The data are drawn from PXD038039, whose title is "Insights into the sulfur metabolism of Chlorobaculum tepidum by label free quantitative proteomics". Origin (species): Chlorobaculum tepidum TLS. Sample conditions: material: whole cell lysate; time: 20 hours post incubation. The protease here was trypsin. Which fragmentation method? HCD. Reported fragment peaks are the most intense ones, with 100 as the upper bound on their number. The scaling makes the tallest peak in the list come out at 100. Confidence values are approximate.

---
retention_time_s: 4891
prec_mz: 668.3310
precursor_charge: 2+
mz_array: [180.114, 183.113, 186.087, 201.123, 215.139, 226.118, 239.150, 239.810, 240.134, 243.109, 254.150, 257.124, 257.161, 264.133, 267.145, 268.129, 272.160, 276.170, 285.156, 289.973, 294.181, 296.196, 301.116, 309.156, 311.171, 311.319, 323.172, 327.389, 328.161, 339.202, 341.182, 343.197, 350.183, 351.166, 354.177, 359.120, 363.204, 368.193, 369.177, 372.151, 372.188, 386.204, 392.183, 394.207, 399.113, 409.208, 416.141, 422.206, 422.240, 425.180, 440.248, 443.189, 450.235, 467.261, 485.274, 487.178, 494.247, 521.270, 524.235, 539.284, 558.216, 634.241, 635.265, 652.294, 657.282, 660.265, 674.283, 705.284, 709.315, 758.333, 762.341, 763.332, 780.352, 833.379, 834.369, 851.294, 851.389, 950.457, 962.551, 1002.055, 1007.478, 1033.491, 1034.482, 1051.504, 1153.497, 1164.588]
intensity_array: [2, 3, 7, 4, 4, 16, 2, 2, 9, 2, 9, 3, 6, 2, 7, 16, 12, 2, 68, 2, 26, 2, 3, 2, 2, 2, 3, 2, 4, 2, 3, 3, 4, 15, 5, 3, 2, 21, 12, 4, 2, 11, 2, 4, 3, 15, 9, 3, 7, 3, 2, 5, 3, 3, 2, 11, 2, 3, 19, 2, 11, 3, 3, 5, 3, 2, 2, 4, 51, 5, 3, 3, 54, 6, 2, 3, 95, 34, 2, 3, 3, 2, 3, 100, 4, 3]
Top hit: NGITVAAGQDDFK (confidence 99%)
Modified residues: none; Elemental formula: C57H90N16O21; Monoisotopic mass: 1334.6466 Da; Mass error: +0.6 ppm; Backbone bonds with an ion: 10 of 12; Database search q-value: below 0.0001; Protein match: Aminotransferase, class V (CT0070, Q8KG98); Location: 316-328; Observed mass: 1334.647 Da; Stretches of unproven order: N1-G2, F12-K13
Peak labels:
183.113 TV-H2O internal
186.087 GQ internal
201.123 TV internal
215.139 IT internal
254.150 GIT-H2O internal
257.124 AGQ internal
257.161 a3
267.145 b3-H2O
268.129 b3-NH3
272.160 GIT internal
276.170 y2-H2O
285.156 b3
294.181 y2
301.116 GQD internal
328.161 AAGQ internal
343.197 TVAA internal
359.120 QDD internal
368.193 b4-H2O
369.177 b4-NH3
372.151 AGQD internal
386.204 b4
392.183 y3-NH3
409.208 y3
416.141 GQDD internal
467.261 b5-H2O
485.274 b5
524.235 y4
539.284 b6-NH3
635.265 y5-NH3
652.294 y5
709.315 y6
762.341 y7-H2O
763.332 y7-NH3
780.352 y7
833.379 y8-H2O
834.369 y8-NH3
851.389 y8
950.457 y9
1033.491 y10-H2O
1034.482 y10-NH3
1051.504 y10
1164.588 y11